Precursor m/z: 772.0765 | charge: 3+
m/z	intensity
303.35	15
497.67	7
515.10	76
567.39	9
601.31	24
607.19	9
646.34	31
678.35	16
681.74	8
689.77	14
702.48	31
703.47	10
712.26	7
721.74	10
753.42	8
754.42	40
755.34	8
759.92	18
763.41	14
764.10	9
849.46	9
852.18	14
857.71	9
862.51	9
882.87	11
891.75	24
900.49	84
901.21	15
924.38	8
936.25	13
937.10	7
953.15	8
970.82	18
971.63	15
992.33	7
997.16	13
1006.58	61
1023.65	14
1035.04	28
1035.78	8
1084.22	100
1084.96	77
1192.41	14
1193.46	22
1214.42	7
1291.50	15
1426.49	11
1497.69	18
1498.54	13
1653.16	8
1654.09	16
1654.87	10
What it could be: {"TGQDIPPAVIEAVSSFTNLAGVK": 0.99}
Molecular formula: C103H168N26O34 | Calculated monoisotopic mass: 2313.2216 Da | Error: -6.0 ppm | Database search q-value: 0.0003 | Observed mass: 2313.208 Da | Stretches of unproven order: T1-I5, P7-I10, N18-L19
Peak annotations: {"303.35": "y3", "601.31": "y6", "702.48": "y7", "849.46": "y8", "936.25": "y9", "1023.65": "y10", "1193.46": "y12", "852.18": "y17 2+", "900.49": "y18 2+", "515.10": "b5", "992.33": "b10", "1192.41": "b12", "1291.50": "b13", "646.34": "b13 2+", "689.77": "b14 2+", "857.71": "b17 2+", "970.82": "b19 2+", "1006.58": "b20 2+", "1035.04": "b21 2+", "1084.22": "b22 2+", "763.41": "b8-NH3", "703.47": "y7 isotope", "937.10": "y9 isotope"}

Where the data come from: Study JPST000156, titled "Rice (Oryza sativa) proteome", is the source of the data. Origin (species): Oryza sativa. Recorded for this sample: material: undifferentiated cultured cells; extract: tryptic digest; fraction: IEF fraction 1. The enzyme used for digestion was trypsin. Instrument of acquisition: LTQ Orbitrap. Expect fragment mass errors of up to 0.5 m/z.